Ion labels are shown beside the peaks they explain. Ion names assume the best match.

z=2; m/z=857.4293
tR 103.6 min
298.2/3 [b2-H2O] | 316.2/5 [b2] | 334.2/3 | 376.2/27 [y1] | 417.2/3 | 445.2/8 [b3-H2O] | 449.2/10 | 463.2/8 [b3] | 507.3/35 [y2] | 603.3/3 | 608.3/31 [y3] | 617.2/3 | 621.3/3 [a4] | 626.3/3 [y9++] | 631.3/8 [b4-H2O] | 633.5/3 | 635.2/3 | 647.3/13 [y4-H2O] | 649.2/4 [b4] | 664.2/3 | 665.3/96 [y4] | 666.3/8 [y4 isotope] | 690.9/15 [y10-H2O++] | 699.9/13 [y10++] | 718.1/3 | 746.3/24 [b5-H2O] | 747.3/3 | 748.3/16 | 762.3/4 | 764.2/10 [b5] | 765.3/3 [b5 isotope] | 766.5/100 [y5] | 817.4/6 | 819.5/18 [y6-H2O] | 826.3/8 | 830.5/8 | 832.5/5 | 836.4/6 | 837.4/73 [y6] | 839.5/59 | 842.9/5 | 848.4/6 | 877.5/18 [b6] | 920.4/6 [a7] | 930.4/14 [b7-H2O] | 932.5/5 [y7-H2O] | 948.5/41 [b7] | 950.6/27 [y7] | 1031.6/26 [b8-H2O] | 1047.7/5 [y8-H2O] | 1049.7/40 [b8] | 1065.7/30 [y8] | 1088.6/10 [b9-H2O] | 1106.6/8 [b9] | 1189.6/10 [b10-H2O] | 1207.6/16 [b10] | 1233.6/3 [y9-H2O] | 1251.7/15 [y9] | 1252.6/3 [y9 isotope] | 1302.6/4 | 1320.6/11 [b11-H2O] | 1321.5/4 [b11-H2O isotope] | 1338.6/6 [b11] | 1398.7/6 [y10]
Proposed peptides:
- EWFWDLATGTMK(+229.16) (0.99)
PTMs: a TMT 6/10/11-plex tag on K12
Calculated mass: 1712.8435 Da
Precursor mass error: +0.3 ppm
Backbone bonds with an ion: 10 of 11
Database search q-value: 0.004
Protein match: Hemopexin (HPX, P02790)
Protein positions: 167-178
Organism: Homo sapiens
Measured neutral mass: 1712.844 Da

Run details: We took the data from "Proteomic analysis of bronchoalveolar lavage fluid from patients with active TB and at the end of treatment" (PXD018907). Material from Homo sapiens was analysed. Experimental condition: material: bronchoalveolar lavage fluid supernatant; mixed groups: active TB pretreatment and end of treatment in one TMT set; extract: albumin and IgG depleted, C18 StageTip fractionated peptides; fraction: fraction 6. The digest was prepared with trypsin. Fragmentation by CID; spectra measured on Orbitrap Fusion Lumos. Fragment m/z values are accurate only to about 0.5.